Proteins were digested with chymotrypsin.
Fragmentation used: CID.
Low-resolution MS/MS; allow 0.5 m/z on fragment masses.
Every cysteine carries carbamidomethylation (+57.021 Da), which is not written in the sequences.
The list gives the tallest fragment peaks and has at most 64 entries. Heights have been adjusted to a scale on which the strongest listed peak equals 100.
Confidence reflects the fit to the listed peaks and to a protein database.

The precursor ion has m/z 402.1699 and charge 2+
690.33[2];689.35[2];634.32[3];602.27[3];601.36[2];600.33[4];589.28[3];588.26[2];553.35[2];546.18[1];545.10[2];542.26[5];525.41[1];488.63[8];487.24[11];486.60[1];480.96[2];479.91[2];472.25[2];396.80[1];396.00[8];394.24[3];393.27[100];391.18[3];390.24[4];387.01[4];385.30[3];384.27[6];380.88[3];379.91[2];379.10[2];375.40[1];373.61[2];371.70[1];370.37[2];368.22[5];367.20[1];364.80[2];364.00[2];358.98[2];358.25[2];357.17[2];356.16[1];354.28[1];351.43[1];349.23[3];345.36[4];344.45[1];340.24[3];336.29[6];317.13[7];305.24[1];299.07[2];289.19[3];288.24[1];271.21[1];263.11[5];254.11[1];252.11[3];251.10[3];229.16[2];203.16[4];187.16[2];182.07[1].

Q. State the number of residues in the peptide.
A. The peptide is 8 residues long.

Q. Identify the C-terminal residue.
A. Y = tyrosine.

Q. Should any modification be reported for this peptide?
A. No, nothing to report.

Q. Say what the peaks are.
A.
393.27,parent-H2O(2+)
487.24,y4
317.13,b4
390.24,y3
602.27,y5
299.07,b4-H2O
689.35,y6

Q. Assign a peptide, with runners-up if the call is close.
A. GGSDPAHY (confidence 99%)

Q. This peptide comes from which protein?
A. Napsin-A (NAPSA, O96009), residues 236 to 243.

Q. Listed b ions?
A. b4.

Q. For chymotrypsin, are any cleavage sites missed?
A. No missed cleavages.